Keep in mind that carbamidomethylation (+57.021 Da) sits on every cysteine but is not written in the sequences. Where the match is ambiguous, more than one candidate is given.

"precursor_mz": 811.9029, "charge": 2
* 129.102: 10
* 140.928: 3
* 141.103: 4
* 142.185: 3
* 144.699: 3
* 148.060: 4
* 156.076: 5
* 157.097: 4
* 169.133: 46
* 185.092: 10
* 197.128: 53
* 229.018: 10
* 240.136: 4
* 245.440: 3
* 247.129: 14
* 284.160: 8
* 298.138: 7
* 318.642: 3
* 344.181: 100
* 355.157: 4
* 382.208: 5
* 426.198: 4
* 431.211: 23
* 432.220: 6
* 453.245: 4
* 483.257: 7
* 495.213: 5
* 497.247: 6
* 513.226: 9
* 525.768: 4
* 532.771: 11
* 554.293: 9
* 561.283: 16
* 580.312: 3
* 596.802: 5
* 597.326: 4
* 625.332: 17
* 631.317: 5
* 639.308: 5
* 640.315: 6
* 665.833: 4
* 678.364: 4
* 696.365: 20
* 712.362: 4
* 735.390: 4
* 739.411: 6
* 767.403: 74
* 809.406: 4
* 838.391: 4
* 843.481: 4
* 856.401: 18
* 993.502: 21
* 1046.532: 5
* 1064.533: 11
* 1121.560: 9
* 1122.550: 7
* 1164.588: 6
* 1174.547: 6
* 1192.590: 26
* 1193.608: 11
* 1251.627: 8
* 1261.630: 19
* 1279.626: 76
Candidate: KGEPAAAAAPEAGASPVE
Confidence in the match: 99%
Formula: C69H111N19O26
Monoisotopic mass: 1621.7948 Da
Share of listed intensity explained: 85%
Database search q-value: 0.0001
Source protein: Myristoylated alanine-rich C-kinase substrate (MARCKS, P29966)
Taxon: Homo sapiens
Neutral mass: 1621.791 Da
Order taken from the database: K1-A5, P10-E11
Peak labels:
y1	148.060
internal SP-CO	157.097
internal PV-CO	169.133
internal SP	185.092
internal PV	197.128
internal PAA	240.136
y2	247.129
internal SPV	284.160
b3-NH3	298.138
y3	344.181
internal PAAAA	382.208
internal PEAGA	426.198
y4	431.211
internal PAAAAA	453.245
b5	483.257
b11++	497.247
internal PEAGAS	513.226
b12++	532.771
b6	554.293
b13++	561.283
b14++	596.802
b7	625.332
b15-H2O++	631.317
b15++	640.315
b8-H2O	678.364
b8	696.365
a9	739.411
b9	767.403
y9-H2O	838.391
y9	856.401
b11	993.502
b12-H2O	1046.532
b12	1064.533
b13	1121.560
y13-H2O	1122.550
b14	1192.590
a15	1251.627
b15-H2O	1261.630
b15	1279.626

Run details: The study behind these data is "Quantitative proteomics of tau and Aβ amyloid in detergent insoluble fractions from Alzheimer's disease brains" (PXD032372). Sample origin: Homo sapiens. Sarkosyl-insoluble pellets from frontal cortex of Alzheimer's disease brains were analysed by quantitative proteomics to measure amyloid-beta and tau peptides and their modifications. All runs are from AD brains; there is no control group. Recorded for this sample: material: frontal cortex; clinical group: Alzheimer's disease. enzyme=Lys-N. Acquired on Orbitrap Eclipse with HCD.